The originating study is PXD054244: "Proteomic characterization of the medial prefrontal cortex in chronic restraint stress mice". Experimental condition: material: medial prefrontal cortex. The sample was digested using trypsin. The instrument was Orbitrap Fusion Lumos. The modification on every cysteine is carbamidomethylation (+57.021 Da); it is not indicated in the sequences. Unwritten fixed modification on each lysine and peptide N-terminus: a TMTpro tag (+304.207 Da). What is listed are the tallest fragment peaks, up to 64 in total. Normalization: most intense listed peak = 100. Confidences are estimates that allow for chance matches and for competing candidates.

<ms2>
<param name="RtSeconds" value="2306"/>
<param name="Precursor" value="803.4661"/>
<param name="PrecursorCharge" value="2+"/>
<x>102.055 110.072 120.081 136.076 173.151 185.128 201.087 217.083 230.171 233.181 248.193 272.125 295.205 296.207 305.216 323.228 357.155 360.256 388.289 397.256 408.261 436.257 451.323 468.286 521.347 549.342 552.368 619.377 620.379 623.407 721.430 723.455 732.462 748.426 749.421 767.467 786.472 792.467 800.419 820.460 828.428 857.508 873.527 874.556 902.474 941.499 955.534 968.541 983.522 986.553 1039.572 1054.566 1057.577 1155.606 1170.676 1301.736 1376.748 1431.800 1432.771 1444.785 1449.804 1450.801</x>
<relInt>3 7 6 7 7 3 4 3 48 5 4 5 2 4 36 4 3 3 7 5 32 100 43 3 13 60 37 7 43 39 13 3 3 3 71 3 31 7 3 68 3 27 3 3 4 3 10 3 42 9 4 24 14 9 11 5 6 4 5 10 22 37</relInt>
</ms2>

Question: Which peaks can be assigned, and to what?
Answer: 102.055 = imm E, 136.076 = imm Y, 185.128 = IA internal, 201.087 = AE internal, 272.125 = AEA internal, 305.216 = whole tag, 408.261 = a1, 436.257 = b1, 451.323 = y1, 521.347 = a2, 549.342 = b2, 552.368 = y2, 620.379 = b3, 623.407 = y3, 721.430 = a4, 749.421 = b4, 786.472 = y4, 792.467 = a5, 820.460 = b5, 857.508 = y5, 955.534 = a6, 968.541 = y6-H2O, 983.522 = b6, 986.553 = y6, 1039.572 = y7-H2O, 1054.566 = b7, 1155.606 = b8, 1170.676 = y8

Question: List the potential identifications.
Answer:
#1 MIAEAYATK - secure, 99%

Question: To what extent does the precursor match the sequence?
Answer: From the calculated m/z, 803.4619, an error of +5.2 ppm follows.

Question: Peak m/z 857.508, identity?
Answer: The peak at m/z 857.508 is y5: the last 5 residues (AYATK), charge 1+.

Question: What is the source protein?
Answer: Tetratricopeptide repeat protein 7B (Ttc7b, E9Q6P5), residues 140 to 148.